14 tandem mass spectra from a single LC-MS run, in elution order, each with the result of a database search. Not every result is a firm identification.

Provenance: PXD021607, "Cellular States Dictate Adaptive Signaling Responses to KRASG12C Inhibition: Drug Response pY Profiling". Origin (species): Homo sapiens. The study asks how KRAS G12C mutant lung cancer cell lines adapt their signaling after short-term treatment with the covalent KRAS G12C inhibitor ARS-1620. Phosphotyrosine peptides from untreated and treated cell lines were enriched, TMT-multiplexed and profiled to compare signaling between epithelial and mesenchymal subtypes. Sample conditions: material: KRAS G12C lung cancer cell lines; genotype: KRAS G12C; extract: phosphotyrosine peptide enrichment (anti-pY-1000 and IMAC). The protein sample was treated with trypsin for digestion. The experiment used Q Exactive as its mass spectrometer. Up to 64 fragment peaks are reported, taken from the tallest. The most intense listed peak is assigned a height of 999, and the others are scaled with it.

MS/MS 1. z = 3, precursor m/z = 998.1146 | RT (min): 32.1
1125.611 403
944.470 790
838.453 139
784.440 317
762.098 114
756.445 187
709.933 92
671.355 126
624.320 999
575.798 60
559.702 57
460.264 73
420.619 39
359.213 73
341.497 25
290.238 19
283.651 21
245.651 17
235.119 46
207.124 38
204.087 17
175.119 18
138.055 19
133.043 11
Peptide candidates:
* [TMT6plex]-ETPNIC[Carbamidomethyl]PHSGENTEY[Phospho]DTIPHTNR picked at isotope +1: low
* [TMT6plex]-ETPNIC[Carbamidomethyl]PHSGENT[Phospho]EYDTIPHTNR picked at isotope +1: very low
* [TMT6plex]-ETPNIC[Carbamidomethyl]PHS[Phospho]GENTEYDTIPHTNR picked at isotope +1: very low
Positional isomers that this scan does not fully resolve.
Source protein: SLAM family member 7 (SLAMF7, Q9NQ25); Neutral mass: 2991.322 Da (M+1 peak)
Labelled peaks for the leading candidate:
1125.611 403 none
944.470 790 b6
838.453 139 y7
784.440 317 b5
762.098 114 none
756.445 187 a5
709.933 92 none
671.355 126 b4
624.320 999 y5
575.798 60 none
559.702 57 none
460.264 73 b2
420.619 39 none
359.213 73 b1
341.497 25 none
290.238 19 none
283.651 21 none
245.651 17 none
235.119 46 internal PH
207.124 38 internal PH-28
204.087 17 none
175.119 18 y1
138.055 19 none
133.043 11 imm. C(cam)

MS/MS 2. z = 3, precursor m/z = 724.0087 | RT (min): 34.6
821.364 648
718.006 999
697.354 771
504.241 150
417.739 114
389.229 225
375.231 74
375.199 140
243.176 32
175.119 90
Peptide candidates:
* [TMT6plex]-VRYEGSY[Phospho]ALTSEEAER picked at isotope +1: moderate
* [TMT6plex]-VRYEGS[Phospho]YALTSEEAER picked at isotope +1: very low
Positional isomers that this scan does not fully resolve.
Source protein: Caveolae-associated protein 2 (CAVIN2, O95810); Neutral mass: 2169.004 Da (M+1 peak)
Labelled peaks for the leading candidate:
821.364 648 y7
718.006 999 none
697.354 771 none
504.241 150 y4
417.739 114 b5^2
389.229 225 b4^2
375.231 74 none
375.199 140 y3
243.176 32 b2^2
175.119 90 y1

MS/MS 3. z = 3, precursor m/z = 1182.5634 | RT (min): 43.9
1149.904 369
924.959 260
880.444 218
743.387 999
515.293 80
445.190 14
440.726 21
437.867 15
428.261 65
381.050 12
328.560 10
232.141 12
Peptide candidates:
* [TMT6plex]-ERPISMINEASNYNVTSDY[Phospho]AVHPMSPVGR picked at isotope +2: low
* [TMT6plex]-ERPISMINEASNYNVTS[Phospho]DYAVHPMSPVGR picked at isotope +2: very low
Positional isomers that this scan does not fully resolve.
Neutral mass: 3544.668 Da (M+2 peak)
Labelled peaks for the leading candidate:
1149.904 369 none
924.959 260 b14^2
880.444 218 y8
743.387 999 y7
515.293 80 y5
445.190 14 none
440.726 21 y8^2
437.867 15 none
428.261 65 y4
381.050 12 none
328.560 10 none
232.141 12 y2

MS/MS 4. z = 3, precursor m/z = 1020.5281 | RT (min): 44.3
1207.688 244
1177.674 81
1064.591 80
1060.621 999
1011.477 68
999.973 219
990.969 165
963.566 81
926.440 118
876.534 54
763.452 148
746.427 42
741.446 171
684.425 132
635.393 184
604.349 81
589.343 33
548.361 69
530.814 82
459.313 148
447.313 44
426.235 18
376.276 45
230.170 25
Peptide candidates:
* [TMT6plex]-TILDQIFVWEQNLEQFQM[Oxidation]DLFR picked at isotope +1: low
* [TMT6plex]-DTLTNINNQSFNNFMLRIGM[Oxidation]NK[TMT6plex]: very low
Different peptides fit this precursor.
Neutral mass: 3058.562 Da (M+1 peak)
Labelled peaks for the leading candidate:
1207.688 244 none
1177.674 81 none
1064.591 80 none
1060.621 999 b7
1011.477 68 none
999.973 219 y15^2
990.969 165 y15-18^2
963.566 81 none
926.440 118 none
876.534 54 none
763.452 148 none
746.427 42 none
741.446 171 none
684.425 132 none
635.393 184 none
604.349 81 none
589.343 33 none
548.361 69 none
530.814 82 none
459.313 148 none
447.313 44 none
426.235 18 none
376.276 45 none
230.170 25 intact tag

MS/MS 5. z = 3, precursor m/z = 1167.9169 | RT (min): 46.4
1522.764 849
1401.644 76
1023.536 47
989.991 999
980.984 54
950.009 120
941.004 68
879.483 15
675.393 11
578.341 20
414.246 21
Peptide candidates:
* [TMT6plex]-TSLGSGFGSPSVTDPRPLNPSAYSS[Phospho]TTLPAAR picked at isotope +1: very low
* [TMT6plex]-TSLGSGFGSPSVTDPRPLNPSAYS[Phospho]STTLPAAR picked at isotope +1: very low
* [TMT6plex]-TSLGSGFGSPSVTDPRPLNPSAYSST[Phospho]TLPAAR picked at isotope +1: very low
* [TMT6plex]-TSLGSGFGSPSVTDPRPLNPSAY[Phospho]SSTTLPAAR picked at isotope +1: very low
Positional isomers that this scan does not fully resolve.
Neutral mass: 3500.729 Da (M+1 peak)
Labelled peaks for the leading candidate:
1522.764 849 b14
1401.644 76 y13
1023.536 47 b9
989.991 999 y18^2
980.984 54 y18-18^2
950.009 120 none
941.004 68 y18-98^2
879.483 15 b7
675.393 11 b5
578.341 20 internal PRPLN
414.246 21 y4

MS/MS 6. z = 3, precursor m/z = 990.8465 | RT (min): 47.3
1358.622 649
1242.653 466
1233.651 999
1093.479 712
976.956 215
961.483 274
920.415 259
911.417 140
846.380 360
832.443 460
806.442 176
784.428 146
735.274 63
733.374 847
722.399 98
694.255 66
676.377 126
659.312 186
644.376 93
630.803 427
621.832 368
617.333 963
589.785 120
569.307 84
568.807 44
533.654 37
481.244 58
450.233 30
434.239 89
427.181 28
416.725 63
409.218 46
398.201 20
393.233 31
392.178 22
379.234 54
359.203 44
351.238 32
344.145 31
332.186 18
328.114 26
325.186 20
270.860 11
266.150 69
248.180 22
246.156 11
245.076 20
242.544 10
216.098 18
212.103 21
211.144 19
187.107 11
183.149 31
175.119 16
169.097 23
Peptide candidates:
* [TMT6plex]-EPPPAY[Phospho]EPPAPAPLPPPSAPSLQPSR picked at isotope +1: high
Monoisotopic mass: 2968.4939 Da; Matched intensity: 46%; Cleavages seen: 8 of 25; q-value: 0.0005; Source protein: Secretory carrier-associated membrane protein 3 (SCAMP3, O14828); Neutral mass: 2969.518 Da (M+1 peak)
Labelled peaks:
1358.622 649 b10
1242.653 466 none
1233.651 999 y12
1093.479 712 b7
976.956 215 none
961.483 274 none
920.415 259 none
911.417 140 none
846.380 360 none
832.443 460 none
806.442 176 y16^2
784.428 146 y7
735.274 63 internal PPPAY[Phospho]E
733.374 847 none
722.399 98 y14^2
694.255 66 none
676.377 126 none
659.312 186 none
644.376 93 none
630.803 427 none
621.832 368 none
617.333 963 y12^2
589.785 120 none
569.307 84 y11^2 13C
568.807 44 y11^2
533.654 37 none
481.244 58 none
450.233 30 internal PPPSA
434.239 89 internal PPAPA
427.181 28 none
416.725 63 none
409.218 46 none
398.201 20 none
393.233 31 none
392.178 22 none
379.234 54 internal PAPL
359.203 44 y3
351.238 32 none
344.145 31 none
332.186 18 none
328.114 26 none
325.186 20 none
270.860 11 none
266.150 69 internal PPA
248.180 22 none
246.156 11 none
245.076 20 none
242.544 10 none
216.098 18 none
212.103 21 none
211.144 19 internal PL
187.107 11 none
183.149 31 internal PL-28
175.119 16 y1
169.097 23 internal PA

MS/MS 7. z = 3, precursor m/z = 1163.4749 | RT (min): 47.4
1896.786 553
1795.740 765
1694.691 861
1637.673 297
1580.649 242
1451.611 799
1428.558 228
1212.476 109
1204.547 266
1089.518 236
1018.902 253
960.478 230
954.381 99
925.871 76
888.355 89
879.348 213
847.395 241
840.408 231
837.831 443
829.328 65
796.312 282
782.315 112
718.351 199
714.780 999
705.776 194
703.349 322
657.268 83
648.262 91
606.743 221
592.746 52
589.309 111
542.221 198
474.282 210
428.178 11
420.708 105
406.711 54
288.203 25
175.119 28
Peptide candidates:
* [TMT6plex]-TEQDHY[Phospho]ETDYTTGGESC[Carbamidomethyl]DELEEDWIR picked at isotope +1: very high
Monoisotopic mass: 3486.3922 Da; Matched intensity: 96%; Cleavages seen: 21 of 25; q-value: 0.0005; Source protein: Occludin (OCLN, Q16625); Neutral mass: 3487.403 Da (M+1 peak)
Labelled peaks:
1896.786 553 y16
1795.740 765 y15
1694.691 861 y14
1637.673 297 y13
1580.649 242 y12
1451.611 799 y11
1428.558 228 b9
1212.476 109 b7
1204.547 266 y9
1089.518 236 y8
1018.902 253 b15^2
960.478 230 y7
954.381 99 b14^2
925.871 76 b13^2
888.355 89 b12-18^2
879.348 213 none
847.395 241 y6
840.408 231 b5
837.831 443 b11-18^2
829.328 65 none
796.312 282 b10^2
782.315 112 y12-17^2
718.351 199 y5
714.780 999 b9^2
705.776 194 b9-18^2
703.349 322 b4
657.268 83 b8^2
648.262 91 b8-18^2
606.743 221 b7^2
592.746 52 none
589.309 111 y4
542.221 198 b6^2
474.282 210 y3
428.178 11 none
420.708 105 b5^2
406.711 54 none
288.203 25 y2
175.119 28 y1

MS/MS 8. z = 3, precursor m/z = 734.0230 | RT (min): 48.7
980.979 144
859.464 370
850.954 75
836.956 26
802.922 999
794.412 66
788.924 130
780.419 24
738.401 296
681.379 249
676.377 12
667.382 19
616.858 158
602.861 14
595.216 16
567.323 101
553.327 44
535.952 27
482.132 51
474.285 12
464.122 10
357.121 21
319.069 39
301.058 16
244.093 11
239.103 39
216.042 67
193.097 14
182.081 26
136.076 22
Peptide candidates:
* [TMT6plex]-SK[TMT6plex]ESGWVENEIY[Phospho]GY picked at isotope +1: high
Monoisotopic mass: 2198.0339 Da; Matched intensity: 89%; Cleavages seen: 9 of 13; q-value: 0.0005; Source protein: Layilin (LAYN, Q6UX15); Neutral mass: 2199.047 Da (M+1 peak)
Labelled peaks:
980.979 144 b12^2
859.464 370 b11^2
850.954 75 b11-17^2
836.956 26 none
802.922 999 b10^2
794.412 66 b10-17^2
788.924 130 none
780.419 24 none
738.401 296 b9^2
681.379 249 b8^2
676.377 12 none
667.382 19 none
616.858 158 b7^2
602.861 14 none
595.216 16 y4
567.323 101 b6^2
553.327 44 none
535.952 27 none
482.132 51 y3
474.285 12 b5^2
464.122 10 y3-18
357.121 21 internal IY[Phospho]
319.069 39 none
301.058 16 internal Y[Phospho]G
244.093 11 internal EN
239.103 39 y2
216.042 67 imm. Y(ph)
193.097 14 none
182.081 26 y1
136.076 22 imm. Y

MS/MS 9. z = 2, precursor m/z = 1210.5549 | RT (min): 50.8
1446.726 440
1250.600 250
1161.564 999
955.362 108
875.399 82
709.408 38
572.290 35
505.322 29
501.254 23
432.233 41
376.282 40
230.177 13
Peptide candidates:
* [TMT6plex]-SDS[Phospho]ASSEPVGIY[Phospho]QGFEK[TMT6plex] picked at isotope +1: moderate
* [TMT6plex]-SDSAS[Phospho]SEPVGIY[Phospho]QGFEK[TMT6plex] picked at isotope +1: very low
Positional isomers that this scan does not fully resolve.
Source protein: Protein kinase C delta type (PRKCD, Q05655); Neutral mass: 2419.095 Da (M+1 peak)
Labelled peaks for the leading candidate:
1446.726 440 y10
1250.600 250 y8
1161.564 999 none
955.362 108 b7-18
875.399 82 b7-98
709.408 38 y4
572.290 35 b4-98
505.322 29 y2
501.254 23 b3-98
432.233 41 b2
376.282 40 y1
230.177 13 none

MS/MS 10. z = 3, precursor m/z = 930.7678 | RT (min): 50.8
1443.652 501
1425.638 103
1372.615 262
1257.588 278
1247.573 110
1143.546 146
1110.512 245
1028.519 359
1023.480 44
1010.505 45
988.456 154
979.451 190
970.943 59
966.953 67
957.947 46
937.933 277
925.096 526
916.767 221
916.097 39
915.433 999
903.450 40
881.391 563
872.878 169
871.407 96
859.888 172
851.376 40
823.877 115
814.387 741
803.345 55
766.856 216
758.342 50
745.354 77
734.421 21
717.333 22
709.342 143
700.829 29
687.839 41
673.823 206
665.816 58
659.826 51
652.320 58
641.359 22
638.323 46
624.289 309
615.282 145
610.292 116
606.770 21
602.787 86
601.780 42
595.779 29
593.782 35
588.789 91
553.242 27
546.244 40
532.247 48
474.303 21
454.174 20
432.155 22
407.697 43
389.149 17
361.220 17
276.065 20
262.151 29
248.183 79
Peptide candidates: not identified
Neutral mass: 2789.282 Da

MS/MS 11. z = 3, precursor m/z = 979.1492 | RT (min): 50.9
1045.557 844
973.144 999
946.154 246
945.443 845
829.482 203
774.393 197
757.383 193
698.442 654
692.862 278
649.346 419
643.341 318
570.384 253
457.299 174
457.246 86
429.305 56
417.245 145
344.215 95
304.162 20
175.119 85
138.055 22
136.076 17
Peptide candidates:
* [TMT6plex]-NLLQMTDVY[Phospho]YSPTSVRNPELER picked at isotope +1: moderate
* [TMT6plex]-NLLQMTDVYY[Phospho]SPTSVRNPELER picked at isotope +1: very low
Positional isomers that this scan does not fully resolve.
Source protein: Protein HEG homolog 1 (HEG1, Q9ULI3); Neutral mass: 2934.426 Da (M+1 peak)
Labelled peaks for the leading candidate:
1045.557 844 b7
973.144 999 parent-17^3
946.154 246 parent-98^3
945.443 845 y15^2
829.482 203 b5
774.393 197 y13^2
757.383 193 y6
698.442 654 b4
692.862 278 y12^2
649.346 419 y11^2
643.341 318 y5
570.384 253 b3
457.299 174 b2
457.246 86 y7^2
429.305 56 a2
417.245 145 y3
344.215 95 b1
304.162 20 y2
175.119 85 y1
138.055 22 none
136.076 17 imm. Y

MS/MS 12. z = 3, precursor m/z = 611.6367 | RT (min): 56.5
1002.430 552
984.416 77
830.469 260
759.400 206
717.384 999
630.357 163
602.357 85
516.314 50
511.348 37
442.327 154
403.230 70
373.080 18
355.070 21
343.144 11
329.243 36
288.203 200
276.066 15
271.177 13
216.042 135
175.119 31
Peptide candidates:
* [TMT6plex]-VIC[Carbamidomethyl]DIY[Phospho]ENLDLR picked at isotope +1: very high
Monoisotopic mass: 1830.8790 Da; Matched intensity: 97%; Cleavages seen: 10 of 11; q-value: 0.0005; Neutral mass: 1831.888 Da (M+1 peak)
Labelled peaks:
1002.430 552 y7
984.416 77 y7-18
830.469 260 b5
759.400 206 y6
717.384 999 b4
630.357 163 y5
602.357 85 b3
516.314 50 y4
511.348 37 none
442.327 154 b2
403.230 70 y3
373.080 18 internal Y[Phospho]E
355.070 21 internal Y[Phospho]E-18
343.144 11 none
329.243 36 none
288.203 200 y2
276.066 15 internal C[Carbamidomethyl]D
271.177 13 y2-17
216.042 135 imm. Y(ph)
175.119 31 y1

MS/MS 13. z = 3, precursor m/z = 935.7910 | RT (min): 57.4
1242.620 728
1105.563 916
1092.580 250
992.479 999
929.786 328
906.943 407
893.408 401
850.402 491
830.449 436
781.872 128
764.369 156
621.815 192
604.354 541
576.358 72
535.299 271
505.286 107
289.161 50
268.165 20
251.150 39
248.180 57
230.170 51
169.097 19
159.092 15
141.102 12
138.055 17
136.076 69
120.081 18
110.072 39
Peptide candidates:
* [TMT6plex]-TSSVPEYVY[Phospho]NLHLVENDFVGGR picked at isotope +1: high
* [TMT6plex]-TSSVPEY[Phospho]VYNLHLVENDFVGGR picked at isotope +1: very low
Positional isomers that this scan does not fully resolve.
Monoisotopic mass: 2803.3421 Da; Matched intensity: 96%; Cleavages seen: 11 of 21; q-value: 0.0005; Source protein: Plakophilin-2 (PKP2, Q99959); Neutral mass: 2804.351 Da (M+1 peak)
Labelled peaks for the leading candidate:
1242.620 728 y11
1105.563 916 y10
1092.580 250 b8
992.479 999 y9
929.786 328 parent-17^3
906.943 407 b13^2
893.408 401 y8
850.402 491 b12^2
830.449 436 b6
781.872 128 none
764.369 156 y7
621.815 192 y11^2
604.354 541 b4
576.358 72 a4
535.299 271 y5
505.286 107 b3
289.161 50 y3
268.165 20 none
251.150 39 internal LH
248.180 57 none
230.170 51 intact tag
169.097 19 none
159.092 15 none
141.102 12 none
138.055 17 none
136.076 69 imm. Y
120.081 18 imm. F
110.072 39 imm. H

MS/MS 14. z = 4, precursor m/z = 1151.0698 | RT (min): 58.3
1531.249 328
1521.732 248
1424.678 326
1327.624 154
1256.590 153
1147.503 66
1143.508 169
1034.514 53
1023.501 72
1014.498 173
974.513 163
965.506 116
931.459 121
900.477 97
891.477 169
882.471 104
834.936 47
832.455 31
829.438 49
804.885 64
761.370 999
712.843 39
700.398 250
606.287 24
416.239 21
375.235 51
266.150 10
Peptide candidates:
* [TMT6plex]-ADSHEGEVAEGK[TMT6plex]LPS[Phospho]PPGPQELLDSPPALY[Phospho]AEPLDSLR picked at isotope +1: moderate
* [TMT6plex]-ADS[Phospho]HEGEVAEGK[TMT6plex]LPSPPGPQELLDSPPALY[Phospho]AEPLDSLR picked at isotope +1: very low
Positional isomers that this scan does not fully resolve.
Source protein: Docking protein 1 (DOK1, Q99704); Neutral mass: 4600.250 Da (M+1 peak)
Labelled peaks for the leading candidate:
1531.249 328 b25-18^2
1521.732 248 y13
1424.678 326 y12
1327.624 154 y11
1256.590 153 y10
1147.503 66 none
1143.508 169 y9
1034.514 53 none
1023.501 72 b15^2
1014.498 173 b15-18^2
974.513 163 b15-98^2
965.506 116 none
931.459 121 none
900.477 97 y8
891.477 169 b13^2
882.471 104 y8-18
834.936 47 b12^2
832.455 31 none
829.438 49 y7
804.885 64 y14^2
761.370 999 y13^2
712.843 39 y12^2
700.398 250 y6
606.287 24 internal PPGPQE
416.239 21 b2
375.235 51 y3
266.150 10 internal PPA